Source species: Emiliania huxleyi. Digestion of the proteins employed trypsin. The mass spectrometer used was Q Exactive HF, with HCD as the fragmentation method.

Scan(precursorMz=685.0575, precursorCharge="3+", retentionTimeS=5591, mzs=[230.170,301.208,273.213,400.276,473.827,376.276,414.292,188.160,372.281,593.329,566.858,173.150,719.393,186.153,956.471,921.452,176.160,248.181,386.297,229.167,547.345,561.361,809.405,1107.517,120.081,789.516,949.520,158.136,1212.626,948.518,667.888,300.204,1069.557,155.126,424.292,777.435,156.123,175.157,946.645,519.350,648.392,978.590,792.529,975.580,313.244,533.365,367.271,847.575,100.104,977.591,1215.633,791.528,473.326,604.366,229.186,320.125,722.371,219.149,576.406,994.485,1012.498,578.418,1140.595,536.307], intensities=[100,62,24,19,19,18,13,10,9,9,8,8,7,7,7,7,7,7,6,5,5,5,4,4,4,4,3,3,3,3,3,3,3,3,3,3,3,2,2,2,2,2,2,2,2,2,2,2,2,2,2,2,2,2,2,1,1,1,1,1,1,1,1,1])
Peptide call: (tmt)-AVFGDSDADVNK(tmt)K(tmt) (confidence 99%)
Chemical formula: C82[13C]12H152N19[15N]3O28
Precursor error: +2.3 ppm
Bonds covered: 10 of 12
From protein: Triosephosphate isomerase (TIM, R1CNI7)
Location: 101-113
Neutral mass: 2052.151 Da
Residues the ladder does not order: S6-D7, A8-D9
Peak annotations:
120.081: immonium F
230.170: intact tag
273.213: a1
301.208: b1
320.125: internal FGD
367.271: y2 2+
372.281: a2
376.276: y1
400.276: b2
424.292: y3 2+
473.827: y4 2+
519.350: a3
547.345: b3
566.858: y6 2+
604.366: b4
667.888: y8 2+
719.393: b5
847.575: y3
921.452: b7
946.645: y4
1107.517: b9